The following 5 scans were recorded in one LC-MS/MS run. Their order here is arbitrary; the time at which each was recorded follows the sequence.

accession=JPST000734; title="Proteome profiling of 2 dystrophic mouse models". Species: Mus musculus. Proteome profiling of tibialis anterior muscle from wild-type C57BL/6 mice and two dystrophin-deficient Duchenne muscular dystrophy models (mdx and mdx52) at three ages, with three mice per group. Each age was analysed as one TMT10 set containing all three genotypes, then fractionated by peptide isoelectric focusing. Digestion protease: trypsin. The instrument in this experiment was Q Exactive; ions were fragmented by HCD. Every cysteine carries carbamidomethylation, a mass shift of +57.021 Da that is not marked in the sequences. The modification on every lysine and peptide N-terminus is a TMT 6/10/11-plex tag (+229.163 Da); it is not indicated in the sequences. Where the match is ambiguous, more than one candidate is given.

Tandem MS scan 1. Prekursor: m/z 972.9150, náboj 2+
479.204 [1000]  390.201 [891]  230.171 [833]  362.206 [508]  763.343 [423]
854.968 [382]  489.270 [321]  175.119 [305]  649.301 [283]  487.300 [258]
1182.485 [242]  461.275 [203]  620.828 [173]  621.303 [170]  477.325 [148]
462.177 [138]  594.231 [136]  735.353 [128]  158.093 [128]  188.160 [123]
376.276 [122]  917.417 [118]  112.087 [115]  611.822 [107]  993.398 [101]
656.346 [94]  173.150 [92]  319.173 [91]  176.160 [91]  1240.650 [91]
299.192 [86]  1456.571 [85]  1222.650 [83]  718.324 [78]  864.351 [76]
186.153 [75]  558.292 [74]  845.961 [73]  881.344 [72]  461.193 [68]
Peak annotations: 479.204: y4 | 390.201: b1 | 230.171: intact tag | 362.206: a1 | 763.343: b4 | 489.270: b2 | 175.119: y1 | 649.301: b3 | 1182.485: y11 | 461.275: a2 | 621.303: a3 | 462.177: y4-NH3 | 594.231: y5 | 735.353: a4 | 158.093: y1-NH3 | 917.417: b6 | 112.087: R-NH3 immonium | 319.173: y3 | 1456.571: y13 | 881.344: y8 | 461.193: y4-H2O
Proposed peptide: CVCNPGFTGEDCGSR 99%
Recorded at 32.2 min

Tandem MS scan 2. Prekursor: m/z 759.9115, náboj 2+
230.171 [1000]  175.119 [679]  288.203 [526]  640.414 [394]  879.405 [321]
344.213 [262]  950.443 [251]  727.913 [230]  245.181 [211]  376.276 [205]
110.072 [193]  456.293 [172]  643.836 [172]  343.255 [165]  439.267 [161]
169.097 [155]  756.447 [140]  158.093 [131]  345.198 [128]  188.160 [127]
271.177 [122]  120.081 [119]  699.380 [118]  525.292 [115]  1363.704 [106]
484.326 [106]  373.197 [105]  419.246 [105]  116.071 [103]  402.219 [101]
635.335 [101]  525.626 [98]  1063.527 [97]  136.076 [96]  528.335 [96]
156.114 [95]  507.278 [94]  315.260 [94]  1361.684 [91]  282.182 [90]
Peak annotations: 230.171: intact tag | 175.119: y1 | 288.203: y2 | 640.414: y6 | 879.405: b5 | 344.213: b1 | 950.443: b6 | 456.293: y4 | 439.267: y4-NH3 | 169.097: internal PA | 158.093: y1-NH3 | 271.177: y2-NH3 | 635.335: b3 | 1063.527: b7 | 136.076: Y immonium | 507.278: b2 | 282.182: internal AIP
Proposed peptide: NYQEDAIPALR 99%
Recorded at 42.8 min

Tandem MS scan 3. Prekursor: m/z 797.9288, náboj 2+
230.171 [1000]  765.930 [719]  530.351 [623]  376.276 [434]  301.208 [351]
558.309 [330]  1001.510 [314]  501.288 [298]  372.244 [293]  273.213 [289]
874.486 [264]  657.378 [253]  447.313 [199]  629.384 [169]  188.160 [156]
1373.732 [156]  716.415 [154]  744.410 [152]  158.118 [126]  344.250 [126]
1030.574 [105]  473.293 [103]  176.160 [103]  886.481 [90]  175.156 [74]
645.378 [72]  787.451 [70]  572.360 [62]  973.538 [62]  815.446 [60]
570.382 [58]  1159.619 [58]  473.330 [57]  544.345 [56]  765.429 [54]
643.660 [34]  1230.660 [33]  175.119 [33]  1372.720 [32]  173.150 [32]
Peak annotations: 230.171: intact tag | 765.930: parent-CH4SO++ | 530.351: y3-CH4SO | 376.276: y1 | 301.208: b1 | 558.309: b4 | 1001.510: b9 | 501.288: b3 | 372.244: b2 | 273.213: a1 | 874.486: y7-CH4SO | 657.378: b5 | 447.313: y2 | 629.384: a5 | 716.415: a6 | 744.410: b6 | 344.250: a2 | 1030.574: y9-CH4SO | 473.293: a3 | 886.481: b8 | 645.378: y4-CH4SO | 787.451: a7 | 815.446: b7 | 1159.619: y10-CH4SO | 1230.660: y11-CH4SO
Proposed peptide: AAEGVSAADM[Oxidation]AK 99%
Recorded at 28.2 min

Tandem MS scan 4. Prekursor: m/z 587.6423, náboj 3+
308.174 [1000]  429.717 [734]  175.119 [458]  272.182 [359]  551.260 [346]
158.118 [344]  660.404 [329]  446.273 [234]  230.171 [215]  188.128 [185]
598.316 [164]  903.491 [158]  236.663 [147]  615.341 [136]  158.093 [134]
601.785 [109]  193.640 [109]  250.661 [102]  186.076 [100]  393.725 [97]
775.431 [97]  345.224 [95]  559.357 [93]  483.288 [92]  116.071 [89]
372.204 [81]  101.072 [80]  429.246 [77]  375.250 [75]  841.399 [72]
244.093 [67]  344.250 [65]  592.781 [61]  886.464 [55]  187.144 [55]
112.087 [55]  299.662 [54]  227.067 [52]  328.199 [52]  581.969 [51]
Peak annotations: 308.174: b3++ | 429.717: b5++ | 175.119: y1 | 551.260: b7++ | 660.404: y6 | 446.273: y4 | 230.171: intact tag | 598.316: b3-NH3 | 903.491: y8 | 615.341: b3 | 158.093: y1-NH3 | 601.785: b8++ | 193.640: b1++ | 250.661: b2++ | 775.431: y7 | 345.224: y3 | 559.357: y5 | 483.288: b2-NH3 | 372.204: b4++ | 101.072: Q immonium | 429.246: y4-NH3 | 841.399: b5-NH3 | 244.093: internal DQ | 592.781: b8-H2O++ | 886.464: y8-NH3 | 112.087: R-NH3 immonium | 299.662: b3-NH3++ | 328.199: y3-NH3 | 581.969: parent-NH3+++
Proposed peptide: RNDQDQDTITGLR 99%
Recorded at 25.7 min

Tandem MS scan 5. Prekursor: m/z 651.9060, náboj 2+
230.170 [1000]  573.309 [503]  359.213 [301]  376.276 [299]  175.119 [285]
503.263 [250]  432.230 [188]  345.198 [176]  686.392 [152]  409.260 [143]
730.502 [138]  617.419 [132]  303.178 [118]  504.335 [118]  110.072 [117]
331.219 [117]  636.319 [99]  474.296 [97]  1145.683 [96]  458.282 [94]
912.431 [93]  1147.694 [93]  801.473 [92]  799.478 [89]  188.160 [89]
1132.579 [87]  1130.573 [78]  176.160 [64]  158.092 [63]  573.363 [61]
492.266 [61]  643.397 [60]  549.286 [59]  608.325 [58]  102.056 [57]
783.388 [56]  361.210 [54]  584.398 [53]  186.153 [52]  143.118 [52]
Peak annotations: 230.170: intact tag | 573.309: b3 | 359.213: b1 | 376.276: y1 | 686.392: b4 | 730.502: y4 | 617.419: y3 | 504.335: y2 | 331.219: a1 | 458.282: b2 | 799.478: b5 | 643.397: parent-NH3++ | 102.056: E immonium
Proposed peptide: EVDILQK 99%
Recorded at 46.5 min